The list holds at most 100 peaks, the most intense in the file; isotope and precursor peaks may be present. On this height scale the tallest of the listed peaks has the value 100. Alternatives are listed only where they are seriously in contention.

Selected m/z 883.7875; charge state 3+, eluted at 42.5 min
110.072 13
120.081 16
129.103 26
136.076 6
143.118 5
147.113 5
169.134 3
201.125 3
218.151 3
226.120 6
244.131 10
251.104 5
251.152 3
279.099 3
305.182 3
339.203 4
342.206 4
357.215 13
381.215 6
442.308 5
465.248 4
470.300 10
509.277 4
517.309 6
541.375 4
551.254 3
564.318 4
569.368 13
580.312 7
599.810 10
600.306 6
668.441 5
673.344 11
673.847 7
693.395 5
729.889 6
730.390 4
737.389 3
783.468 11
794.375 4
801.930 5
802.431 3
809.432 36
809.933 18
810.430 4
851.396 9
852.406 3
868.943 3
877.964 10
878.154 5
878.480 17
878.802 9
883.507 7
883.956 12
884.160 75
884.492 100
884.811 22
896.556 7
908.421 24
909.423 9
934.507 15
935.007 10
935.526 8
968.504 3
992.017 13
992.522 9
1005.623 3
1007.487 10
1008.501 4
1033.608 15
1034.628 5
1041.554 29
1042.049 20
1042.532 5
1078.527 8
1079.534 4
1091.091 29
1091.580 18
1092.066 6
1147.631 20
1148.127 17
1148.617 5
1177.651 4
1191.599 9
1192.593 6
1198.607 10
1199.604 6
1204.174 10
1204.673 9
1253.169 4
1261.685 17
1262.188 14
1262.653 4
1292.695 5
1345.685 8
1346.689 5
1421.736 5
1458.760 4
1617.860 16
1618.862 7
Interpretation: AVALTRENDIDFLLAVGGGSVMDGTK (90%)
Modifications: none | Molecular formula: C114H189N31O39S | Calculated mass: 2648.3480 Da | Neutral mass: 2648.341 Da
Fragment assignments: y1 +K (147.113), y3 +GT (305.182), y5 +MD (551.254), y8 +GSV (794.375), y9 +G (851.396), y10 +G (908.421), y11 +V (1007.487), y12 +A (1078.527), y13 +L (1191.599), b11 (1198.607), b11(2+) (599.810), b12 +F (1345.685), b12(2+) (673.344), b13 +L (1458.760), b13(2+) (729.889), y1-H2O (129.103), b20-NH3(2+) (992.017), b21-NH3(2+) (1041.554), a2 (143.118), imm. F (120.081), b11(2+) 13C (600.306), b12(2+) 13C (673.847), b13(2+) 13C (730.390), y9 13C (852.406), y10 13C (909.423), b20-NH3(2+) 13C (992.522), b21-NH3(2+) 13C (1042.049), y12 13C (1079.534), y13 13C (1192.593), b11 13C (1199.604), b12 13C (1346.689)
Likely interfering peptide: KDILVVDLHPVEDEINKLAQYAK (3+), giving y2 (218.151), b2 (244.131), b3 (357.215), y3 (381.215), b4 (470.300), y4 (509.277), b5 (569.368), y5 (580.312), b6 (668.441), y6 (693.395), b7 (783.468), b8 (896.556), b9 (1033.608), y11 (1292.695), y12 (1421.736), y14 (1617.860)

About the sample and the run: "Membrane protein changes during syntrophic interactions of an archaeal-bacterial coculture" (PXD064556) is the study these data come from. The study's record names Nitratidesulfovibrio vulgaris str. Hildenborough and Methanococcus maripaludis S2. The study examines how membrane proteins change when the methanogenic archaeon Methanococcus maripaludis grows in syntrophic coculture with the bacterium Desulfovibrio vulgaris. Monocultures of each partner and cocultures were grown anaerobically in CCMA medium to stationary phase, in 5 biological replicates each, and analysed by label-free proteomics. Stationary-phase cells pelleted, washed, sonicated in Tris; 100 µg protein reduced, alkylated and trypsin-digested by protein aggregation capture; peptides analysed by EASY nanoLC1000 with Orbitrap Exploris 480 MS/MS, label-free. Enzyme: trypsin. Spectra from Orbitrap Exploris 480, fragmentation method HCD.